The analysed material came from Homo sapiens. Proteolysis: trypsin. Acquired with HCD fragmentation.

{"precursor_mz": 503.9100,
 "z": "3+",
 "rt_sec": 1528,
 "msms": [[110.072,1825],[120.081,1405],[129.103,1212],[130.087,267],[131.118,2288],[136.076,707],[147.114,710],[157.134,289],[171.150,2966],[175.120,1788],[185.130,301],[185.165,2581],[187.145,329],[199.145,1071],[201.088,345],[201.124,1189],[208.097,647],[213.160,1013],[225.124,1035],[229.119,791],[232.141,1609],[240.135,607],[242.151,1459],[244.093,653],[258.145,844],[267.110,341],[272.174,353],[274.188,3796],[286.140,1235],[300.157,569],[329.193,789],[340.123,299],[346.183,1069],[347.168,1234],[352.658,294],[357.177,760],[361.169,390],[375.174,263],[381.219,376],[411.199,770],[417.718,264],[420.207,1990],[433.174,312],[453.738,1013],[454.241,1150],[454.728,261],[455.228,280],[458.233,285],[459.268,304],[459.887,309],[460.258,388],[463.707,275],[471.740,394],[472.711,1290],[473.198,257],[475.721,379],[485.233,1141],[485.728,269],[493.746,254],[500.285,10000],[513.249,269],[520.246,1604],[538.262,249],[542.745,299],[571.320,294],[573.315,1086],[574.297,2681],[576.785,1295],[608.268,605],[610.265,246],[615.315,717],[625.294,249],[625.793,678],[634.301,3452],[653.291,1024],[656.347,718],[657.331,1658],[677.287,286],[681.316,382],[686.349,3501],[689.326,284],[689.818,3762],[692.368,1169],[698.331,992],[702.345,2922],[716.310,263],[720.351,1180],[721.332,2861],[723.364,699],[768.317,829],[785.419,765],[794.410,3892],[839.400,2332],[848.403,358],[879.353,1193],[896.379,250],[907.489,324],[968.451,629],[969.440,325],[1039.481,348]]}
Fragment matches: y1 (175.120), y2 (274.188), y4 (500.285), y5 (615.315), y6 (702.345), y7 (839.400), y7++ (420.207), y8 (968.451), y9 (1039.481), y9++ (520.246), y10++ (576.785), y11++ (634.301), y12++ (698.331), b2 (242.151), b3 (357.177), y7-H2O++ (411.199), y8-H2O++ (475.721), y11-H2O++ (625.294), y11-NH3++ (625.793), y12-H2O++ (689.326), y12-NH3++ (689.818), b2-NH3 (225.124), internal DLA (300.157), internal HSD (340.123), imm. H (110.072)
First choice: LQDLAEHSDPEVR as its M+1 isotope
Estimated confidence: high, 90%
Next best: nothing close
Chemical formula: C63H101N19O24 | Theoretical neutral mass: 1507.7267 Da | Intensity explained: 41% | Cleavages seen: 11 of 12 | Source protein: Armadillo repeat-containing X-linked protein 5 (ARMCX5, Q6P1M9) | Taxon: Homo sapiens